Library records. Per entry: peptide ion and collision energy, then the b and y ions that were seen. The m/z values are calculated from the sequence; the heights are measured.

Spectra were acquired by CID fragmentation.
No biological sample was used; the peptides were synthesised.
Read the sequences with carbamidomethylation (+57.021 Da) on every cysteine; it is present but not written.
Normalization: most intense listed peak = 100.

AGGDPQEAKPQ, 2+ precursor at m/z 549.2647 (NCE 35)
186.09 2 b_3
244.13 31 y_2
301.11 23 b_4
372.22 26 y_3
398.17 4 b_5
399.21 100 y_7^2
427.70 5 b_9^2
443.26 19 y_4
456.72 13 y_8^2
476.23 19 b_10^2
485.24 16 y_9^2
513.75 10 y_10^2
526.23 16 b_6
572.30 13 y_5
655.27 15 b_7
700.36 8 y_6
726.31 26 b_8
797.42 63 y_7
854.40 40 b_9
912.44 1 y_8
951.45 5 b_10
969.46 1 y_9

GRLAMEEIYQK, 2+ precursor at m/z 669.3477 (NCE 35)
214.13 2 b_2
275.17 11 y_2
394.19 2 b_7^2
398.25 3 b_4
405.21 2 y_6^2
438.23 33 y_3
450.73 4 b_8^2
529.29 7 b_5
532.27 5 b_9^2
551.32 33 y_4
596.29 2 b_10^2
640.84 4 y_10^2
658.33 22 b_6
680.36 9 y_5
787.38 66 b_7
809.40 6 y_6
900.46 100 b_8
940.44 5 y_7
1011.48 5 y_8
1063.52 77 b_9
1124.57 10 y_9
1191.58 54 b_10

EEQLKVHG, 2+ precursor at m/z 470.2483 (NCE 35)
213.10 52 y_2
259.09 18 b_2
277.18 3 y_5^2
312.17 48 y_3
341.21 52 y_6^2
387.15 38 b_3
405.73 68 y_7^2
432.73 100 b_7^2
440.26 80 y_4
500.24 8 b_4
553.35 45 y_5
628.33 7 b_5
681.40 47 y_6
727.40 20 b_6

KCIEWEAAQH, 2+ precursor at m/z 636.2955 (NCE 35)
284.14 4 y_2
289.13 8 b_2
355.17 13 y_3
402.22 5 b_3
423.69 3 b_6^2
426.21 27 y_4
435.69 1 y_7^2
531.26 16 b_4
555.25 33 y_5
558.76 4 b_9^2
572.25 21 y_9^2
717.34 18 b_5
741.33 47 y_6
846.38 23 b_6
870.37 27 y_7
917.42 15 b_7
983.46 40 y_8
988.46 18 b_8
1116.51 100 b_9
1143.49 58 y_9